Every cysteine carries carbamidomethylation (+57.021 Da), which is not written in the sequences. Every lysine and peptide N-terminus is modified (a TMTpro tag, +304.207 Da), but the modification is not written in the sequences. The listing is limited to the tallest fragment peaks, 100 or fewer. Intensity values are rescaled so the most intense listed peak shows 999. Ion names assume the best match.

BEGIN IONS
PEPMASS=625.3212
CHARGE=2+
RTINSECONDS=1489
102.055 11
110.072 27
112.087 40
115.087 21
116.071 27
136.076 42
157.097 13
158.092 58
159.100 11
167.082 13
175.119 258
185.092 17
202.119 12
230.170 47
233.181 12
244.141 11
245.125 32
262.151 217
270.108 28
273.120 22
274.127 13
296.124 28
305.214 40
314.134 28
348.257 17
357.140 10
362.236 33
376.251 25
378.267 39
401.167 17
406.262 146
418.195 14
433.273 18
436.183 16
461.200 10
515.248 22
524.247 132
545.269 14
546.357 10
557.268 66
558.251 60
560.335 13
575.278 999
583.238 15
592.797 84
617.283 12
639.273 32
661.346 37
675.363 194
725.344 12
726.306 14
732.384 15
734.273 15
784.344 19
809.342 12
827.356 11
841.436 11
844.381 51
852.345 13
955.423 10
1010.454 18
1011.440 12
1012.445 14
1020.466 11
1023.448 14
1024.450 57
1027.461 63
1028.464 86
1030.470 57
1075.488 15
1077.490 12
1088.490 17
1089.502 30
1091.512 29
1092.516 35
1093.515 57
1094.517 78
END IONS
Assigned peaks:
175.119 → y1
262.151 → y2
575.278 → y5
844.381 → y8
406.262 → b1
560.335 → b3
675.363 → b4
158.092 → y1-NH3
244.141 → y2-H2O
245.125 → y2-NH3
461.200 → y4-NH3
557.268 → y5-H2O
558.251 → y5-NH3
827.356 → y8-NH3
841.436 → b6-H2O
378.267 → a1
157.097 → int PS-CO
167.082 → int PS-H2O
185.092 → int PS
270.108 → int PGD
296.124 → int PSE-H2O
314.134 → int PSE
357.140 → int GDPS
401.167 → int PSES
583.238 → int PGDPSE
102.055 → imm. E
112.087 → imm. R-NH3
305.214 → intact tag
Potential peptides:
#1 TPGDPSESR (high, 95%)
PTMs: only the fixed ones
Calculated monoisotopic mass: 1248.6271 Da
Share of listed intensity explained: 63%
Cleavages seen: 5 of 8
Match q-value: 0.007
Protein match: Ribonucleases P/MRP protein subunit POP1 (POP1, Q99575)
Location: 317-325
Taxon: Homo sapiens
Stretches of unproven order: P2-G3, P5-E7

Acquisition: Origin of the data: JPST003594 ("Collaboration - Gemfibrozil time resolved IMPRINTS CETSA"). The sample was taken from Homo sapiens. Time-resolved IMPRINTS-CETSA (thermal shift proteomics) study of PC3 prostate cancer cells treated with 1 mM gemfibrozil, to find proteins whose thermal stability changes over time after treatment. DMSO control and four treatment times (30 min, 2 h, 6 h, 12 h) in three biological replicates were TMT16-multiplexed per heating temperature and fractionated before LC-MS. Sample conditions: strain: PC3; fraction: 18. enzyme=trypsin. Data were collected with HCD fragmentation on Q Exactive.